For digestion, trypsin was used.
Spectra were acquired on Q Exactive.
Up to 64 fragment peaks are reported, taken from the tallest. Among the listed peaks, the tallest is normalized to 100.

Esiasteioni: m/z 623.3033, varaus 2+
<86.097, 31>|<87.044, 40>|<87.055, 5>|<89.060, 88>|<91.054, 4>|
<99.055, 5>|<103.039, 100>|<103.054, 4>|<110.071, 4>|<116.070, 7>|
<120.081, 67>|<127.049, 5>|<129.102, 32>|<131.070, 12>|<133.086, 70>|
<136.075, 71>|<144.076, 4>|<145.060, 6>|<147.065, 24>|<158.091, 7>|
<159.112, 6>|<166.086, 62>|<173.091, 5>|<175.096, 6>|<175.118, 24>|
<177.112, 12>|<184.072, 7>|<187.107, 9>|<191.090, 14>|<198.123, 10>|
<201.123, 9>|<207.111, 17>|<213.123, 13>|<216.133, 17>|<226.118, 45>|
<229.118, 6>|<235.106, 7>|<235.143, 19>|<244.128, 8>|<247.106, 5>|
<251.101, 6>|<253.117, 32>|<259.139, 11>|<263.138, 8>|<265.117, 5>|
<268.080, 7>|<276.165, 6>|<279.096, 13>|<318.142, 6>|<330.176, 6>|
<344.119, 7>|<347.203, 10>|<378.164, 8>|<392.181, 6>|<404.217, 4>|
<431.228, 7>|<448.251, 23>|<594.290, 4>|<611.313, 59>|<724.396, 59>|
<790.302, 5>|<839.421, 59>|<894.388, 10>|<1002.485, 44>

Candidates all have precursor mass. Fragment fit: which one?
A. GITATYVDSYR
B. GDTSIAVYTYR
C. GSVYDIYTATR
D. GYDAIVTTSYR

GSVYDIYTATR, listed as C. For the b and y ions, the match counts are 1 for A, 1 for B, 10 for C and 1 for D.

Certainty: 99%
Ion assignments:
- y1 +R, 175.118
- y2 +T, 276.165
- y3 +A, 347.203
- y4 +T, 448.251
- y5 +Y, 611.313
- y6 +I, 724.396
- y7 +D, 839.421
- y8 +Y, 1002.485
- b2 +GS, 145.060
- b3 +V, 244.128
- y1-NH3, 158.091
- y2-NH3, 259.139
- y3-NH3, 330.176
- y4-NH3, 431.228
- y5-NH3, 594.290
- b2-H2O, 127.049
- b3-H2O, 226.118
- a3, 216.133
- int(VYD), 378.164
- int(YDI), 392.181
- immonium L/I, 86.097
- immonium Y, 136.075